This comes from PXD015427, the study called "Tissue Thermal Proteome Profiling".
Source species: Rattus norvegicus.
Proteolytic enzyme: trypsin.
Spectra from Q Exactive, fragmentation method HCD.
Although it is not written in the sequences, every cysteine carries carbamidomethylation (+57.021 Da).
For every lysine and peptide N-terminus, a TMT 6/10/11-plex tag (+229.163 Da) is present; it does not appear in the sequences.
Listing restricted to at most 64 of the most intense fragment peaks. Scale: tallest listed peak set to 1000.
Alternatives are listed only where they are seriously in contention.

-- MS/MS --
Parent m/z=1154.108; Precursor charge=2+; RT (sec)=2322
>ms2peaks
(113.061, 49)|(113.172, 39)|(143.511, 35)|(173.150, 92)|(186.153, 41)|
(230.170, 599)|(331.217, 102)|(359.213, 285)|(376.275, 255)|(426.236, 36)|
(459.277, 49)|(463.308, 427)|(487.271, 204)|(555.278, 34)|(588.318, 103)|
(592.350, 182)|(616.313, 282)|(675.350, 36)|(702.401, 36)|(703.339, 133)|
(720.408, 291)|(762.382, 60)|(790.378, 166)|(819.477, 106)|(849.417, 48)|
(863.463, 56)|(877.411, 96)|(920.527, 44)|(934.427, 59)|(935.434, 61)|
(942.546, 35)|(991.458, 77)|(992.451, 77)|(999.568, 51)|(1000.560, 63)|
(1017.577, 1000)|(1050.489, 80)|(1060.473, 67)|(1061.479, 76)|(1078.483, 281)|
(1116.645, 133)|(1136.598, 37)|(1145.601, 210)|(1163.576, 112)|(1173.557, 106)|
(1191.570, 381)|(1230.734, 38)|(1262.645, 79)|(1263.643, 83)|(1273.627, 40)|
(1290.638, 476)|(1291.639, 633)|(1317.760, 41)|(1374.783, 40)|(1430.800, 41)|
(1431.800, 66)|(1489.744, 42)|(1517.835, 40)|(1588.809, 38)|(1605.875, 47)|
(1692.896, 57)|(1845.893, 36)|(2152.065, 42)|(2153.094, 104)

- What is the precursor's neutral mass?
  Evaluating 2 × (m/z − 1.00728) gives 2306.201 Da.

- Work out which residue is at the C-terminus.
  K, that is, lysine.

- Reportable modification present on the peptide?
  Negative.

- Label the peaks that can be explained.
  [(376.28, "y1 +K"), (463.31, "y2 +S"), (592.35, "y3 +E"), (720.41, "y4 +Q"), (819.48, "y5 +V"), (920.53, "y6 +T"), (1017.58, "y7 +P"), (1116.65, "y8 +V"), (1430.80, "y12"), (1517.84, "y13 +S"), (359.21, "b1 +E"), (487.27, "b2 +Q"), (616.31, "b3 +E"), (703.34, "b4 +S"), (790.38, "b5 +S"), (877.41, "b6 +S"), (934.43, "b7 +G"), (991.46, "b8 +G"), (1078.48, "b9 +S"), (1191.57, "b10 +L"), (1290.64, "b11 +V"), (702.40, "y4-H2O"), (999.57, "y7-H2O"), (1000.56, "y7-NH3"), (1060.47, "b9-H2O"), (1173.56, "b10-H2O"), (331.22, "a1"), (459.28, "a2"), (588.32, "a3"), (675.35, "a4"), (762.38, "a5"), (849.42, "a6"), (1050.49, "a9"), (1163.58, "a10"), (1262.65, "a11"), (1145.60, "prec-NH3++"), (426.24, "int(PTVQ)"), (555.28, "int(PTVQE)"), (230.17, "whole tag"), (935.43, "b7 13C"), (1061.48, "b9-H2O 13C"), (1263.64, "a11 13C"), (1291.64, "b11 13C"), (1431.80, "y12 13C")]

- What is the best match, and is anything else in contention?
  * EQESSSGGSLVPTVQESK, probability 0.99